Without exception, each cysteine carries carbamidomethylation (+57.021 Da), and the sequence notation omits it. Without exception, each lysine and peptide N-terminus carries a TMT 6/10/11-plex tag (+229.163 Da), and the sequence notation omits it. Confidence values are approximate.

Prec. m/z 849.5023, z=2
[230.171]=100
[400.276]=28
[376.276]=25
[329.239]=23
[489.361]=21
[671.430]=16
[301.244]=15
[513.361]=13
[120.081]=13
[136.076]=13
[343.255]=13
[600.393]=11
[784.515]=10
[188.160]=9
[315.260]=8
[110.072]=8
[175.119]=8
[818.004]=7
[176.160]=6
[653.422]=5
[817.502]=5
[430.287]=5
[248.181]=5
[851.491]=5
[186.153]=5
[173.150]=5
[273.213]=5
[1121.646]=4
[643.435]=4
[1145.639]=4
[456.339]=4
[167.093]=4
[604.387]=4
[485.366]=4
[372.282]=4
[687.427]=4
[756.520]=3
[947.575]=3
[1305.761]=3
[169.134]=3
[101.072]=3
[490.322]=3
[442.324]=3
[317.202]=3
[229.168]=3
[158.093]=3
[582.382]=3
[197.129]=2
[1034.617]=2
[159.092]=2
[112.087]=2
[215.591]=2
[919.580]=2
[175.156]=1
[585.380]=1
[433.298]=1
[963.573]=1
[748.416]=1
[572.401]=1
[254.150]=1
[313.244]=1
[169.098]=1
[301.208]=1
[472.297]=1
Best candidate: VAISAIYM[+15.9949]DLK (0.99)
Modified residues: oxidation on M8
Chemical formula: C72[13C]8H134N14[15N]2O21S
Calculated monoisotopic mass: 1696.9839 Da
Precursor error: +3.6 ppm
Intensity explained: 71%
Bonds covered: 10 of 10
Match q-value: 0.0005
From protein: Exopolyphosphatase PRUNE1 (Prune1, Q8BIW1)
Residues: 248-258
Organism: Mus musculus
Precursor neutral mass: 1696.990 Da
Fragment assignments: [(136.076, "imm Y"), (230.171, "tag ion"), (301.244, "a1"), (329.239, "b1"), (372.282, "a2"), (376.276, "y1"), (400.276, "b2"), (485.366, "a3"), (489.361, "y2"), (513.361, "b3"), (572.401, "a4"), (582.382, "b4-H2O"), (600.393, "b4"), (604.387, "y3"), (643.435, "a5"), (653.422, "b5-H2O"), (671.430, "b5"), (687.427, "y4-CH4SO"), (756.520, "a6"), (784.515, "b6"), (817.502, "parent-CH4SO(2+)"), (818.004, "parent-CH4SO(2+) isotope"), (919.580, "a7"), (947.575, "b7"), (963.573, "y6-CH4SO"), (1034.617, "y7-CH4SO"), (1121.646, "y8-CH4SO"), (1145.639, "b9-CH4SO"), (1305.761, "y10-CH4SO")]

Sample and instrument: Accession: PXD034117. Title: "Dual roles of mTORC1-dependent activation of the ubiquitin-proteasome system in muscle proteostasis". The sample comes from Mus musculus. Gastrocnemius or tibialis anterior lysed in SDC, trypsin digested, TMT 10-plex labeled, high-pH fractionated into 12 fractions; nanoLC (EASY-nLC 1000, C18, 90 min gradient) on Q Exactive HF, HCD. Experimental condition: material: skeletal muscle. Proteolytic enzyme: trypsin. Acquisition instrument: Q Exactive HF.